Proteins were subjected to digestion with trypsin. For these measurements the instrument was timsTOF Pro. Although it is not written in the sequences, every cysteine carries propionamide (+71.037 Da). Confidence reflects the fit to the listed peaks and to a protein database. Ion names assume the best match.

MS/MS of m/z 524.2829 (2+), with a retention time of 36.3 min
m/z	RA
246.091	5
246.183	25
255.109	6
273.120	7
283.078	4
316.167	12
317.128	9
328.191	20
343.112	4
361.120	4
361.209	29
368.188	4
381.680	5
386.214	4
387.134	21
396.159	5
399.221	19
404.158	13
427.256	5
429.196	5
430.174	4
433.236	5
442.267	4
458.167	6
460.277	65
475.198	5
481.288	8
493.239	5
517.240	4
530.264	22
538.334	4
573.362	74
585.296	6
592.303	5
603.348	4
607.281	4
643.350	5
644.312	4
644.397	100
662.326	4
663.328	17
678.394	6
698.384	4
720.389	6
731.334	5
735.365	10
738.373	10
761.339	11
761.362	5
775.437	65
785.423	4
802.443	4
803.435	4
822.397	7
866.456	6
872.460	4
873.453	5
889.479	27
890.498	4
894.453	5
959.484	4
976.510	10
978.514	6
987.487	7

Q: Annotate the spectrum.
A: 246.183 [y_2 +VK] | 361.209 [y_3 +D] | 460.277 [y_4 +V] | 573.362 [y_5 +I] | 644.397 [y_6 +A] | 775.437 [y_7 +M] | 889.479 [y_8 +N] | 976.510 [y_9 +S] | 273.120 [b_3 +ASN] | 404.158 [b_4 +M] | 475.198 [b_5 +A] | 442.267 [y_4-H2O] | 872.460 [y_8-NH3] | 959.484 [y_9-NH3] | 255.109 [b_3-H2O] | 387.134 [b_4-NH3] | 458.167 [b_5-NH3] | 246.091 [internal NM] | 316.167 [internal MAI] | 317.128 [internal NMA] | 399.221 [internal AIVD] | 427.256 [internal IVDV]

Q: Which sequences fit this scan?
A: ASNMAIVDVK (99%)